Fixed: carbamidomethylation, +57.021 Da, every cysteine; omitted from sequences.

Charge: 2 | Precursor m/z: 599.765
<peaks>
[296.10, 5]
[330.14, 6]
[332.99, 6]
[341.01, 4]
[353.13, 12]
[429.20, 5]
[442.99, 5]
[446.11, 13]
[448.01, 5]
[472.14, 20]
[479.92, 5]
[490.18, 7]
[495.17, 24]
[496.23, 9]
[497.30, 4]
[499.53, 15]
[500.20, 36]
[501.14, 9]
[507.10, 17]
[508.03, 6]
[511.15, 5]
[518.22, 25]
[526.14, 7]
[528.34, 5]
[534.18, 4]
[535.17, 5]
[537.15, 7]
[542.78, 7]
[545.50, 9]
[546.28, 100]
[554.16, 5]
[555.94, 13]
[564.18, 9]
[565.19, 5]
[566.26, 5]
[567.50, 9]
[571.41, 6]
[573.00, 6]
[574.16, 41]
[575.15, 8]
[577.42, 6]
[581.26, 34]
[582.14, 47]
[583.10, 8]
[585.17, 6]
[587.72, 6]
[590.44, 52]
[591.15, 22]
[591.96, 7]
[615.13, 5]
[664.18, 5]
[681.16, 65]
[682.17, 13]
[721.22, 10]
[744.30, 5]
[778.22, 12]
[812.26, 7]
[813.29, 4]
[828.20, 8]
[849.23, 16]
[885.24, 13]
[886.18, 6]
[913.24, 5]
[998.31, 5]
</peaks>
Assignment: EALGFPM(diox)CNK (prob. 0.90)
Modified residues: dioxidation on M7; Elemental formula: C50H79N13O17S2; Explained intensity: 29%; Backbone bonds with an ion: 6 of 9; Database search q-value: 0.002; Protein's organism: Escherichia coli; Observed mass: 1197.515 Da
Assigned peaks:
y5	681.16
y6 +F	828.20
y7 +G	885.24
y8 +L	998.31
y8 2+	499.53
b5	518.22
b6 +P	615.13
b7 +M(diox)	778.22
y5-NH3	664.18
b3-H2O	296.10
b4-H2O	353.13
a5	490.18
precursor-H2O 2+	590.44
y5 M+1	682.17
y7 M+1	886.18

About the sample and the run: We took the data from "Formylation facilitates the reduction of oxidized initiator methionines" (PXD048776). Species: Escherichia coli. The study asks how formylation or acetylation of initiator methionines affects their oxidation and their enzymatic reduction by methionine sulfoxide reductases. These two runs appear to be in vitro assays of a formylated MobB N-terminal substrate reduced by MsrA or by MsrB. Recorded for this sample: method: C18 nanoLC, Orbitrap Fusion Lumos, positive mode, DDA CID. The protein sample was treated with trypsin for digestion. The peptide ions were fragmented by CID. Expect fragment mass errors of up to 0.5 m/z.